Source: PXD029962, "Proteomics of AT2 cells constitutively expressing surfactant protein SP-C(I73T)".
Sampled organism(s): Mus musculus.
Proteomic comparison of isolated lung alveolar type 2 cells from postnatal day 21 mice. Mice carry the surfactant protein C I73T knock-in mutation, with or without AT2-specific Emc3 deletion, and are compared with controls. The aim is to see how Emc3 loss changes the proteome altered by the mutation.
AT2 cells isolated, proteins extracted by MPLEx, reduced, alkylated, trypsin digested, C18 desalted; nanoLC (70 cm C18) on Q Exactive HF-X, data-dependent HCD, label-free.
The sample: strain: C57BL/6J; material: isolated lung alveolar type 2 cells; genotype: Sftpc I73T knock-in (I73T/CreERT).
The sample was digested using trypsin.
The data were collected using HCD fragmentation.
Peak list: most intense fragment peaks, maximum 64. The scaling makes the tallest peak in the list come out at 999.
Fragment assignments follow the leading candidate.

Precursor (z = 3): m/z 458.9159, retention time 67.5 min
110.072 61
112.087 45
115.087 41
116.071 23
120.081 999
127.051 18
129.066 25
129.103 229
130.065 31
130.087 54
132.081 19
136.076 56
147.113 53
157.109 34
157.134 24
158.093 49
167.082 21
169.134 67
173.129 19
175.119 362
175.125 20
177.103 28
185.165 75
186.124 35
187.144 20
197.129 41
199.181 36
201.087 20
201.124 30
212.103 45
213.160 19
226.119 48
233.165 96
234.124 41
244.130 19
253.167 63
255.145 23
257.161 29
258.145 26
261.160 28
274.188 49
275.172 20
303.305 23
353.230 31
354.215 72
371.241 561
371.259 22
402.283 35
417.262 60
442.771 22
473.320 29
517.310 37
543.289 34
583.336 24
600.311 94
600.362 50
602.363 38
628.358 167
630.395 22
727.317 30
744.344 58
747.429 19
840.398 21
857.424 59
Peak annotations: immonium R-NH3 = 112.087, immonium F = 120.081, y1-H2O+ = 157.109, y1-NH3+ = 158.093, PV-CO internal = 169.134, y1+ = 175.119, y3++ = 186.124, PV internal = 197.129, PN internal = 212.103, a2+ = 233.165, y2-NH3+ = 257.161, b2+ = 261.160, y2+ = 274.188, y3-H2O+ = 353.230, y3-NH3+ = 354.215, y3+ = 371.241, b3+ = 417.262, y5+ = 543.289, y6+ = 600.311, a5+ = 600.362, b5+ = 628.358
Rank 1: FLRPNFGGDPVR (99%)
PTMs: none
Elemental formula: C63H95N19O16
Backbone bonds with an ion: 8 of 11
Organism: Mus musculus
Order not shown by the fragments: F1-L2, P4-N5, G8-D9